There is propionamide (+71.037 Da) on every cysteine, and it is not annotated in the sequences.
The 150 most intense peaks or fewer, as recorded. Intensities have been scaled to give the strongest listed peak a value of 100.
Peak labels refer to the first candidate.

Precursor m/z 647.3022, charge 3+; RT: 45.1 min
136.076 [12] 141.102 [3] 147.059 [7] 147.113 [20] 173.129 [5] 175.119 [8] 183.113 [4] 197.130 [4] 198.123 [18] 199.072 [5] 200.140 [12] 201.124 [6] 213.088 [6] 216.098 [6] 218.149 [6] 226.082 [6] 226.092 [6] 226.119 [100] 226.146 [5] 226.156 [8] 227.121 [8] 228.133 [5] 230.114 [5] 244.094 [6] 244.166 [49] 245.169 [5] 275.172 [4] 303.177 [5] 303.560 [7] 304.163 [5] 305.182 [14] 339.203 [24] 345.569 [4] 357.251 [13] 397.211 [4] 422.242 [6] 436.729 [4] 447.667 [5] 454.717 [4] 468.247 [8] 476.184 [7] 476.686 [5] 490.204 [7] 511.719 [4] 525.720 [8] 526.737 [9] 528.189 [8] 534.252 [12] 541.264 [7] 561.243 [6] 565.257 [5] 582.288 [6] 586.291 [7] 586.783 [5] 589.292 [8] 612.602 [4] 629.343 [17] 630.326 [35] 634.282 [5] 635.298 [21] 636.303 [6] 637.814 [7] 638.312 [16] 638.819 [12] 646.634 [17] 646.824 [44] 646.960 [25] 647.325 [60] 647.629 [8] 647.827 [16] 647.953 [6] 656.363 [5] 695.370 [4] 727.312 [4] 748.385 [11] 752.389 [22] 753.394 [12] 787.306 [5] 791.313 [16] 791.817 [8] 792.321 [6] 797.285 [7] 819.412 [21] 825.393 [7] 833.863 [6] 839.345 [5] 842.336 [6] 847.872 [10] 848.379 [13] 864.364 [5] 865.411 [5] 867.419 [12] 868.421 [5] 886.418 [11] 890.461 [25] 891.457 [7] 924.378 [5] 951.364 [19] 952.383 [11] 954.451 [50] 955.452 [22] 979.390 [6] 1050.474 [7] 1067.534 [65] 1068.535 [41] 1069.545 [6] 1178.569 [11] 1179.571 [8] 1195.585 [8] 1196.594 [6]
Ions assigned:
175.12,y1+
304.16,y2+
534.25,y4+
635.30,y5+
748.39,y6+
819.41,y7+
890.46,y8+
528.19,b4+
797.29,b7+
447.67,b8++
951.36,b9+
476.18,b9++
525.72,b10++
561.24,b11++
436.73,y8-H2O++
147.06,a1+
476.69,b9++ isotope
636.30,y5+ isotope
891.46,y8+ isotope
Sequence: CHSEPDGPGVAALTTEER, strong, 90%
PTMs: only the fixed ones
Intensity explained: 14%
Bond coverage: 11 of 17
From protein: Peroxisomal carnitine O-octanoyltransferase (CROT, O19094)
Protein positions: 228-245
Protein's organism: Bos taurus
Order not fixed by the main ion series: C1-E4, P5-G7, T15-E16

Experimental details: Sample origin: Bos taurus. Sample conditions: strain: German Holstein; material: kidney cortex and medulla; medium: total mixed ration, 15% crude protein. Peptides were produced with trypsin as the protease. The instrument was Q Exactive HF.